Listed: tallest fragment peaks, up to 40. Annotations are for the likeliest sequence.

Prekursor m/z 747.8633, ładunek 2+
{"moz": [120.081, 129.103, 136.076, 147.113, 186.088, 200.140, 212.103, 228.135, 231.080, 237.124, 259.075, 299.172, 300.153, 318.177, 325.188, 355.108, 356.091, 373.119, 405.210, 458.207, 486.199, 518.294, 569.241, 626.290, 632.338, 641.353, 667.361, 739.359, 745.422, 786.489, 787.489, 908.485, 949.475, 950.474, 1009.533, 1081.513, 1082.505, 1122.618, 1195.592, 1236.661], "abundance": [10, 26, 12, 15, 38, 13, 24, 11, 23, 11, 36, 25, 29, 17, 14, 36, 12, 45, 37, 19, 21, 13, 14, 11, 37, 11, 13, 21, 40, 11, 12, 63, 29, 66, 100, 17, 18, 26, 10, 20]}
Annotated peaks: none made
Peptide: no peptide assigned
Observed mass: 1493.712 Da

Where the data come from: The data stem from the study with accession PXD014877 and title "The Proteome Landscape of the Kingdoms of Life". Experimental condition: organism: Gallus gallus; fraction: high-pH fraction 7. The sample was digested using trypsin. Fragmentation by HCD; spectra measured on Q Exactive.